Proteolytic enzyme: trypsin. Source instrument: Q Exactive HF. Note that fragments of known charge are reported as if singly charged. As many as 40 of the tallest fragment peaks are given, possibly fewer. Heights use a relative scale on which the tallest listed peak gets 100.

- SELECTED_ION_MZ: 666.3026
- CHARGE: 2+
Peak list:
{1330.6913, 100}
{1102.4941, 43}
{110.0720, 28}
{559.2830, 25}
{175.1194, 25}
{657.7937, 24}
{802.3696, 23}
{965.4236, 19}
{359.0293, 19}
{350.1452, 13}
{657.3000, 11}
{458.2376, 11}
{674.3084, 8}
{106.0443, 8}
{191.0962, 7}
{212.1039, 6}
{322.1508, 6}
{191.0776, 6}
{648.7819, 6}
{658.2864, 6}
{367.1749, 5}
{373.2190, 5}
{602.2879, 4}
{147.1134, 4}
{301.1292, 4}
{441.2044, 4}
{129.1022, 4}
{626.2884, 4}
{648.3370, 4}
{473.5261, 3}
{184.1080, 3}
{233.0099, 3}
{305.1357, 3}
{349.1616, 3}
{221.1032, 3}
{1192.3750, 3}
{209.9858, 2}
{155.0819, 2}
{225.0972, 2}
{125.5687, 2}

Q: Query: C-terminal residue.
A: R, arginine.

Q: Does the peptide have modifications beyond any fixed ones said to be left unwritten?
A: None to report.

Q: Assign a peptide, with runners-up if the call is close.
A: QTHYQDTPADR
Assignment confidence: confident, 99%

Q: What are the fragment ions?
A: y1 at 175.1194, y4 at 458.2376, y5 at 559.2830, y6 at 674.3084, y7 at 802.3696, y8 at 965.4236, y9 at 1102.4941, b3 at 367.1749, b5 at 658.2864, y4-NH3 at 441.2044, b2-H2O at 212.1039, b3-H2O at 349.1616, b3-NH3 at 350.1452, precursor-H2O^2+ at 657.3000, precursor-NH3^2+ at 657.7937, internal HY at 301.1292, immonium H at 110.0720

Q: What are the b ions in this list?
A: b3 and b5.

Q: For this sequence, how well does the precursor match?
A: Computed m/z 666.3024, giving +0.3 ppm error.

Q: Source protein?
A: Pyrethroid hydrolase (pytH1, A0ABY3ZBW1), residues 181 to 191.

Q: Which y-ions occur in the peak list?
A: y1, y4, y5, y6, y7, y8 and y9.